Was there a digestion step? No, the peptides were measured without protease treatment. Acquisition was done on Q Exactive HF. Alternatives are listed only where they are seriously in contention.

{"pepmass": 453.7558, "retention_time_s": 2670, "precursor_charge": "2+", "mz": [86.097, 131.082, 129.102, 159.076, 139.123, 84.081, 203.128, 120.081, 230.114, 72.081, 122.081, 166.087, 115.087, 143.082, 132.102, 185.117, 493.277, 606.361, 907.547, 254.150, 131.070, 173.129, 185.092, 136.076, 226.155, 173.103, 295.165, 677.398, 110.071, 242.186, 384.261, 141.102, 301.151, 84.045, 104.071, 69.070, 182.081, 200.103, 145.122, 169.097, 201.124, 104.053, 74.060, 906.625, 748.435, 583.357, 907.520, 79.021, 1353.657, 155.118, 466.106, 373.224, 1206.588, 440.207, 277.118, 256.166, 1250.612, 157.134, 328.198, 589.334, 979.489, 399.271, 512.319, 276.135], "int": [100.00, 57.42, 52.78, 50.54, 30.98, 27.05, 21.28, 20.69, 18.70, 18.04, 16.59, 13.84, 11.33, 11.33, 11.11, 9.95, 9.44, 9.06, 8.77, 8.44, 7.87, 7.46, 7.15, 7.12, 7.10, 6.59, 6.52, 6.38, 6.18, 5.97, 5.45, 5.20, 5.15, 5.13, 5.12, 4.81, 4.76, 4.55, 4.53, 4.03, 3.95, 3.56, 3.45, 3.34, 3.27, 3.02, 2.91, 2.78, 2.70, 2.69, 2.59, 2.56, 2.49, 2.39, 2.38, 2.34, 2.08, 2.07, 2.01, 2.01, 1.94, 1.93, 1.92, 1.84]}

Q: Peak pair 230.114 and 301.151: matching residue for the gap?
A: Gap of 71.037 observed, consistent with residue mass 71.037 for alanine (A).

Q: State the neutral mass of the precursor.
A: 905.497 Da. Working: subtract the proton mass 1.00728 from the m/z, then multiply by 2.

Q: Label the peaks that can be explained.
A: 166.087 = y(1) +F; 493.277 = y(4) +KAQ; 606.361 = y(5) +I; 677.398 = y(6) +A; 748.435 = y(7) +A; 159.076 = b(2) +SA; 230.114 = b(3) +A; 301.151 = b(4) +A; 276.135 = y(2)-H2O; 277.118 = y(2)-NH3; 589.334 = y(5)-NH3; 131.082 = a(2); 115.087 = int. AA-CO; 143.082 = int. AA; 200.103 = int. AQ; 242.186 = int. IK; 256.166 = int. AAI; 328.198 = int. KAQ; 384.261 = int. AAIK; 84.045 = imm(Q-NH3); 84.081 = imm(K-NH3); 86.097 = imm(L/I); 120.081 = imm(F)

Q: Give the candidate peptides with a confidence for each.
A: SAAAIKAQF
ID confidence: 99%

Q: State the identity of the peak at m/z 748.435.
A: The peak at m/z 748.435 is assigned to y(7), which represents the last 7 residues (AAIKAQF), charge 1+.